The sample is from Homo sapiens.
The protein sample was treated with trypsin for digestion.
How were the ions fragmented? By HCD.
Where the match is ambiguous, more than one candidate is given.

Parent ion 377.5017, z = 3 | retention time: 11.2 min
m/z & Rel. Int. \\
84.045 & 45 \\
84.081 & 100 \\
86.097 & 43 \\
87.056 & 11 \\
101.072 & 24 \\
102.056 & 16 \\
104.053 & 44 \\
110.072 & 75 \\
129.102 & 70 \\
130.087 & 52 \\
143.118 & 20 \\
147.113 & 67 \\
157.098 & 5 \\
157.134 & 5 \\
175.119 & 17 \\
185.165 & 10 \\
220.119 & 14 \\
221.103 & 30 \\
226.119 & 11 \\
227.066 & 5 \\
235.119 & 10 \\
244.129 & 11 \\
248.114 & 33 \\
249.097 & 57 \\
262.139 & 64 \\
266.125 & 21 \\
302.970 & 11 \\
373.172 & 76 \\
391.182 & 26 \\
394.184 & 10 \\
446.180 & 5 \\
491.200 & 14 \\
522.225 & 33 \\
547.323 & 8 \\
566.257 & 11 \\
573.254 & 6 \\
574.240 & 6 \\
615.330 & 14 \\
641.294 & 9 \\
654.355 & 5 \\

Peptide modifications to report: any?
Modifications to report: none.

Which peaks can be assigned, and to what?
{"147.113": "y1 +K", "262.139": "y2 +D", "391.182": "y3 +E", "522.225": "y4 +M", "266.125": "b2 +QH", "394.184": "b3 +Q", "129.102": "y1-18", "130.087": "y1-17", "244.129": "y2-18", "373.172": "y3-18", "248.114": "b2-18", "249.097": "b2-17", "491.200": "b4-17", "101.072": "a1", "84.045": "imm. E-18", "84.081": "imm. K-17", "87.056": "imm. N", "102.056": "imm. E", "104.053": "imm. M", "110.072": "imm. H"}

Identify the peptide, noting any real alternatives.
1. QHQNTMEDK: secure

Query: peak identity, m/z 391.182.
Ion y3 is the peak at m/z 391.182: the last 3 residues (EDK), charge 1+.